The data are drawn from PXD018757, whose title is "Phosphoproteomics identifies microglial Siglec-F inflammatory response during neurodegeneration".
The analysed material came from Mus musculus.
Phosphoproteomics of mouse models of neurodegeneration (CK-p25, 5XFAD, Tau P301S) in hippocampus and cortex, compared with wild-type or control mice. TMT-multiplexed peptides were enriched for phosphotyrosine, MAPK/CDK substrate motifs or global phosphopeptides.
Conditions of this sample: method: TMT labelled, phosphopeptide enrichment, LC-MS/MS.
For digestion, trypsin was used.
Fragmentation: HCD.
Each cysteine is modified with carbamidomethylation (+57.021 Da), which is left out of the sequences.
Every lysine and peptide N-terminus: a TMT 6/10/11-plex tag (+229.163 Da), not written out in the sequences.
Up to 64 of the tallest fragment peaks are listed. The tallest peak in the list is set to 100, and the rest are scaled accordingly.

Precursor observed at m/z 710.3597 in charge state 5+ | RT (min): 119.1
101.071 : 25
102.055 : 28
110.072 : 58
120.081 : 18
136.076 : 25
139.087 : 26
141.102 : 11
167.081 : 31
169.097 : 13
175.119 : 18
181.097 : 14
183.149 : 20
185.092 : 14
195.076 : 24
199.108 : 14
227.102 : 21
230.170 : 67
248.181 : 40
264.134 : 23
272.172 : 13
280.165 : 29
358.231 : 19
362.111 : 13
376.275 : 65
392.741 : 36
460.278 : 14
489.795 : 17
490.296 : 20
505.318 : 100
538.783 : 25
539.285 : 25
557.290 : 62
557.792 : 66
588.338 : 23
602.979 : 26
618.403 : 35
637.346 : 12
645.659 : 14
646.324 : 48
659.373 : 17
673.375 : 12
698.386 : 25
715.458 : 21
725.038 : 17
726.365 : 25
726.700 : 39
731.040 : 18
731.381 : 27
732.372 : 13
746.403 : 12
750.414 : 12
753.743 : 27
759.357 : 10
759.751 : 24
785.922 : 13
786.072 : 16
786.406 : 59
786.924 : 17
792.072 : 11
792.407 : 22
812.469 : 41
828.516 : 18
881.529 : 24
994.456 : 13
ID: DVSDERLS[Phospho]PAKSPSLS[Phospho]PSPPS[Phospho]PIEK
Estimated probability: 30%
Alternatives: DVSDERLS[Phospho]PAKSPSLSPS[Phospho]PPS[Phospho]PIEK (25%); DVSDERLS[Phospho]PAKS[Phospho]PSLSPSPPS[Phospho]PIEK (20%); DVSDERLS[Phospho]PAKSPS[Phospho]LSPSPPS[Phospho]PIEK (5%); something else (20%)
The site of the modification is ambiguous.
Precursor neutral mass: 3546.762 Da
Matched peaks (best match):
101.071 : 25 = unassigned
102.055 : 28 = Imm-E
110.072 : 58 = unassigned
120.081 : 18 = unassigned
136.076 : 25 = unassigned
139.087 : 26 = unassigned
141.102 : 11 = unassigned
167.081 : 31 = unassigned
169.097 : 13 = unassigned
175.119 : 18 = unassigned
181.097 : 14 = unassigned
183.149 : 20 = unassigned
185.092 : 14 = unassigned
195.076 : 24 = unassigned
199.108 : 14 = unassigned
227.102 : 21 = unassigned
230.170 : 67 = tag ion
248.181 : 40 = unassigned
264.134 : 23 = unassigned
272.172 : 13 = unassigned
280.165 : 29 = unassigned
358.231 : 19 = y(4)++
362.111 : 13 = int. PPS[Phospho]
376.275 : 65 = y(1)
392.741 : 36 = y(5)-H3PO4++
460.278 : 14 = unassigned
489.795 : 17 = y(7)-H3PO4++
490.296 : 20 = y(7)-H3PO4++ isotope
505.318 : 100 = y(2)
538.783 : 25 = y(7)++
539.285 : 25 = y(7)++ isotope
557.290 : 62 = b(8)-H3PO4++
557.792 : 66 = b(8)-H3PO4++ isotope
588.338 : 23 = unassigned
602.979 : 26 = unassigned
618.403 : 35 = y(3)
637.346 : 12 = unassigned
645.659 : 14 = unassigned
646.324 : 48 = b(4)
659.373 : 17 = unassigned
673.375 : 12 = unassigned
698.386 : 25 = unassigned
715.458 : 21 = y(4)
725.038 : 17 = unassigned
726.365 : 25 = unassigned
726.700 : 39 = unassigned
731.040 : 18 = unassigned
731.381 : 27 = unassigned
732.372 : 13 = unassigned
746.403 : 12 = unassigned
750.414 : 12 = unassigned
753.743 : 27 = unassigned
759.357 : 10 = unassigned
759.751 : 24 = unassigned
785.922 : 13 = unassigned
786.072 : 16 = unassigned
786.406 : 59 = unassigned
786.924 : 17 = unassigned
792.072 : 11 = unassigned
792.407 : 22 = unassigned
812.469 : 41 = unassigned
828.516 : 18 = unassigned
881.529 : 24 = y(6)-H3PO4
994.456 : 13 = unassigned